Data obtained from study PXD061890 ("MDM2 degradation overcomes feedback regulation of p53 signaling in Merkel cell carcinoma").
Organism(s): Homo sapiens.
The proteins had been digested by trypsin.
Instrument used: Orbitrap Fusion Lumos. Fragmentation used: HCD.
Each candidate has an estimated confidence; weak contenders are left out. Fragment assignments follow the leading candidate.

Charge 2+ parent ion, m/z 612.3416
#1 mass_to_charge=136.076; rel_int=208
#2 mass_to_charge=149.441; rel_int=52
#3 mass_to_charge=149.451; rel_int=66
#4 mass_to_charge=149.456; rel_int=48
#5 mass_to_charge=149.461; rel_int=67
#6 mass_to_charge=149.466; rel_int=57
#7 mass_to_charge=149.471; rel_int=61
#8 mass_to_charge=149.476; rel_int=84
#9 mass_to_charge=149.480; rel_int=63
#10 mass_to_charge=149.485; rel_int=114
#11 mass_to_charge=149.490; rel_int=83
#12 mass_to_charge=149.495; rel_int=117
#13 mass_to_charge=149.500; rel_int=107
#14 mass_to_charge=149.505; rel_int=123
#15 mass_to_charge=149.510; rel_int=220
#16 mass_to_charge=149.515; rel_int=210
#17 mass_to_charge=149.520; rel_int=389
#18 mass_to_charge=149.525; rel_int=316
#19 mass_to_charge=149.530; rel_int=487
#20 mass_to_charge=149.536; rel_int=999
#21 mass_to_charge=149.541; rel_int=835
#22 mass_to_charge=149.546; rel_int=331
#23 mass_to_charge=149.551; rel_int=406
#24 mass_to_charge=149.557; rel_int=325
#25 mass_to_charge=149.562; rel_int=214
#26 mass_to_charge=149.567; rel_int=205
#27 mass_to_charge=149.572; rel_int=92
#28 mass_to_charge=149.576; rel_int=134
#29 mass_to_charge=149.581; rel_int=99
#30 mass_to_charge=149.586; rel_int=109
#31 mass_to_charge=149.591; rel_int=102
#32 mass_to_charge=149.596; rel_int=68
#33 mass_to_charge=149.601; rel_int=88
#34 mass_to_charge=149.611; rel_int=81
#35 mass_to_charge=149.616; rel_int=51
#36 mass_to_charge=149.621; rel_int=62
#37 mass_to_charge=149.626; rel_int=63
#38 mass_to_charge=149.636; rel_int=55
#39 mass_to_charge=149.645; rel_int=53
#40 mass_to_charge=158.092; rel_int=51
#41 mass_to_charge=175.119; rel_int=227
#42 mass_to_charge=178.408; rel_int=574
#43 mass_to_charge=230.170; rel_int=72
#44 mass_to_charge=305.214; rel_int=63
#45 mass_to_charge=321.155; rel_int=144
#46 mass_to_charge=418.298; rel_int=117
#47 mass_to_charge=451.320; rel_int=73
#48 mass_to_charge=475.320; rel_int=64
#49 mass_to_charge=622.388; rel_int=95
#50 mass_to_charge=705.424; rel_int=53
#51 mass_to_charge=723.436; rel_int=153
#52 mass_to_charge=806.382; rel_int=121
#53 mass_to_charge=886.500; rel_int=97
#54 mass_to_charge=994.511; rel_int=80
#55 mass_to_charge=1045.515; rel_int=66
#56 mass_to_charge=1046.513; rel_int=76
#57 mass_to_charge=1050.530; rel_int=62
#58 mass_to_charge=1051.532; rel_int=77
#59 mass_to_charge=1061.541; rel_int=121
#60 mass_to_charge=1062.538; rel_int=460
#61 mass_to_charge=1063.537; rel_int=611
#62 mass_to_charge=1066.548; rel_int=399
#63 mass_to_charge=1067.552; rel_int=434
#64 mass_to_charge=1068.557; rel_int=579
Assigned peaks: y1 +R 175.12, y6 806.38, b1 +(tmtpro)-I 418.30, b2 +G 475.32, b3 +F 622.39, b4 +T 723.44, b5 +Y 886.50, y1-NH3 158.09, y2-NH3 321.16, b4-H2O 705.42, Y immonium 136.08, cleaved tag 305.21
Best match: (tmtpro)-IGFTYYR [80%]
Measured neutral mass: 1222.669 Da